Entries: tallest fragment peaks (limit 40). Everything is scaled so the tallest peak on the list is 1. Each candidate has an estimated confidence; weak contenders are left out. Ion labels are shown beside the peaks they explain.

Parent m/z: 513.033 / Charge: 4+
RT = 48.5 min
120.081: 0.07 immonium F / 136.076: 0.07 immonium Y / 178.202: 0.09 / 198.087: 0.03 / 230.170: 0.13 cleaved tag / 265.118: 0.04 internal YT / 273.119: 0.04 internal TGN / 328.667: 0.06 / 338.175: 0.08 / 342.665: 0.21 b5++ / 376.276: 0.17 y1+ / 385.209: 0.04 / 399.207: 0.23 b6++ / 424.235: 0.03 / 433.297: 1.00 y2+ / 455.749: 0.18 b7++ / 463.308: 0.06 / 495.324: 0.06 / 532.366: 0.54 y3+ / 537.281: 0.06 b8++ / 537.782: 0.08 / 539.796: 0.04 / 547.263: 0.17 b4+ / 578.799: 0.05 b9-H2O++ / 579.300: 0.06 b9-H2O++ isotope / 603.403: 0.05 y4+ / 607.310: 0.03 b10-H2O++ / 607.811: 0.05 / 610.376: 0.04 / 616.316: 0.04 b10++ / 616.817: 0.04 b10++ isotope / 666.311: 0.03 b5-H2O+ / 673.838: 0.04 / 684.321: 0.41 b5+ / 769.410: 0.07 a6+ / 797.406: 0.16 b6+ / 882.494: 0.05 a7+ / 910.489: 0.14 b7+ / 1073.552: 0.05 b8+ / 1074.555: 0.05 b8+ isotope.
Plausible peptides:
- QRFDHILYTGNTAVGK[+229.1629] (almost certain, 99%)
Chemical formula: C89[13C]4H146N25[15N]O26; Explained intensity: 86%; Backbone bonds with an ion: 10 of 15; Residues whose order the peaks leave open: Q1-D4, T9-G10, N11-T12

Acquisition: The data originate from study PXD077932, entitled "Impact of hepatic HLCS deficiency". The sample was taken from Mus musculus. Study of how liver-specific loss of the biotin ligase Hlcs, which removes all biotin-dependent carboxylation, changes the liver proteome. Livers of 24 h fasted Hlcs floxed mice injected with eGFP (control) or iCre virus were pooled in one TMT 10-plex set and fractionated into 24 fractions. Experimental condition: run type: fraction series; material: liver; genotype: Hlcs floxed; time: 24 h fasted; tmt mix: eGFP-injected control and iCre-injected Hlcs liver knockout; fraction: 3. Proteins were cut into peptides with trypsin. For these measurements the instrument was Orbitrap Fusion Lumos and fragmentation was done by HCD.